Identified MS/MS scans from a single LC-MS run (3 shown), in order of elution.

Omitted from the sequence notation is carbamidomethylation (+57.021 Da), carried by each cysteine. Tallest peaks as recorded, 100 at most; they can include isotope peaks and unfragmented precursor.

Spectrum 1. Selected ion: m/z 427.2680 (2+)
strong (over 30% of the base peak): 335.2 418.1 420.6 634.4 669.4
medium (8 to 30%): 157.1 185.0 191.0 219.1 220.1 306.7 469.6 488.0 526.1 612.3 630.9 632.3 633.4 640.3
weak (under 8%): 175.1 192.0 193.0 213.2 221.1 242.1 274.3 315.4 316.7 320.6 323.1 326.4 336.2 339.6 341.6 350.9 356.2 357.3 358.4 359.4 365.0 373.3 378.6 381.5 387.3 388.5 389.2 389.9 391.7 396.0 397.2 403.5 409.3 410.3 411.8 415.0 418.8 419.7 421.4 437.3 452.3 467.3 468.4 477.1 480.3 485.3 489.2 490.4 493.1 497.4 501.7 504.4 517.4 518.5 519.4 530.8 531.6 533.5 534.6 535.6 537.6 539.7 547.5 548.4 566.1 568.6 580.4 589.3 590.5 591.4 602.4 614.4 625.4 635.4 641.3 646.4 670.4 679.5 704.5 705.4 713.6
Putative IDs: {"AIGPQLVR": "99%"}
Formula: C38H68N12O10
Theoretical neutral mass: 852.5181 Da
Explained intensity: 39%
Bonds covered: 5 of 7
Organism: Rattus norvegicus
Fragment ions:
- a2 or y1-H2O, 157.1
- y1, 175.1
- b2, 185.0
- b3, 242.1
- y2, 274.3
- y5^2, 306.7
- y6^2, 335.2
- y3, 387.3
- precursor-H2O^2, 418.1
- b5, 467.3
- b6, 580.4
- y5, 612.3
- y6, 669.4
- y6 M+1, 670.4
- b7, 679.5

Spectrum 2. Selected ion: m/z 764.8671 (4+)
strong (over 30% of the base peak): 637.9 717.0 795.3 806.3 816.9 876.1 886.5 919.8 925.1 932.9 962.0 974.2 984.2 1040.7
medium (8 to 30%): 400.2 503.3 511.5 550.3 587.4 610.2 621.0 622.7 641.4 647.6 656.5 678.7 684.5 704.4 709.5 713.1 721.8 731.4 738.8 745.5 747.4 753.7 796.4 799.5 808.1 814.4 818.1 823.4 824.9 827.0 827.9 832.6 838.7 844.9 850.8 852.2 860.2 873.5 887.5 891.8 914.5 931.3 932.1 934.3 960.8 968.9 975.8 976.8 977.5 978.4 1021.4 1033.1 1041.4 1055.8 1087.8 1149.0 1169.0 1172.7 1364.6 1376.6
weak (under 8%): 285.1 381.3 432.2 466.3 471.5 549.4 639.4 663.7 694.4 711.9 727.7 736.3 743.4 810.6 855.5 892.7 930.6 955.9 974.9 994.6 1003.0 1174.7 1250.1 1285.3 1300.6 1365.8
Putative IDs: {"HFDADGNGYIEGKELENFFQELEKAR": "99%"}
Formula: C136H198N36O45
Theoretical neutral mass: 3055.4312 Da
Explained intensity: 23%
Bonds covered: 12 of 25
Organism: Rattus norvegicus
Fragment ions:
- b2, 285.1
- b3, 400.2
- y4, 503.3
- b11^2, 610.2
- y10^2, 641.4
- y6, 745.5
- b8, 814.4
- y13^2, 827.0
- y7-H2O, 855.5
- y7, 873.5
- y23^3, 886.5
- y15^2, 919.8
- y24^3, 925.1
- y25^3, 974.2
- b9, 977.5
- y16^2, 984.2
- y17^2, 1040.7

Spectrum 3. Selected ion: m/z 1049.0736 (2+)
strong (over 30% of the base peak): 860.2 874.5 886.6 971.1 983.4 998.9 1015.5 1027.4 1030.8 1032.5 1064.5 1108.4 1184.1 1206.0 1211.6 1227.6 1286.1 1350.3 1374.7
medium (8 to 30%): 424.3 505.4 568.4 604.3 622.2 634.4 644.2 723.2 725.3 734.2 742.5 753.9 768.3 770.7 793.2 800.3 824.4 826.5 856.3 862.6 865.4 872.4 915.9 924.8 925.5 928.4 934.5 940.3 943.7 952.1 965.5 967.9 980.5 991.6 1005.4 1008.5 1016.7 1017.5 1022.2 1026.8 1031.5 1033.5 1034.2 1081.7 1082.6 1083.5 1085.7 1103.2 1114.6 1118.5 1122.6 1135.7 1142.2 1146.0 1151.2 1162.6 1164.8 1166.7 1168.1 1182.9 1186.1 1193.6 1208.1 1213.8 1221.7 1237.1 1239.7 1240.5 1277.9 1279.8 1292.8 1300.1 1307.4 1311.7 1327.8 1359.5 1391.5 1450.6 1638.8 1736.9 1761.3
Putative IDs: {"TFTPLYFLVEPVDTLSVR": "99%"}
Formula: C100H153N21O28
Theoretical neutral mass: 2096.1194 Da
Explained intensity: 29%
Bonds covered: 8 of 17
Organism: Rattus norvegicus
Fragment ions:
- b6, 723.2
- y15^2, 874.5
- y8, 886.6
- b8-H2O, 965.5
- b8, 983.4
- y17^2, 998.9
- y9, 1015.5
- y9 M+1, 1016.7
- b9-H2O, 1064.5
- b9, 1082.6
- b9 M+1, 1083.5
- y10, 1114.6
- b10-H2O, 1193.6
- b10, 1211.6
- y11, 1227.6
- y12, 1374.7
- b15, 1736.9

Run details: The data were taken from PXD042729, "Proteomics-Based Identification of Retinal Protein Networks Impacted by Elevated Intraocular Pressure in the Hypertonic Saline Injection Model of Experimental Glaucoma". The sample was prepared from Rattus norvegicus. The study asks how elevated intraocular pressure changes the retina proteome in a rat model of glaucoma. Ocular hypertension was induced in male retired breeder Brown Norway rats by hypertonic saline injection into an episcleral vein, and retinae were collected three weeks later. These were compared with normotensive control retinae by label-free shotgun proteomics, with selected proteins verified by targeted PRM. Conditions of this sample: strain: Brown Norway; material: retina. Protein digestion was performed with trypsin. The measurements were made on LTQ Orbitrap Velos. Expect fragment mass errors of up to 0.5 m/z.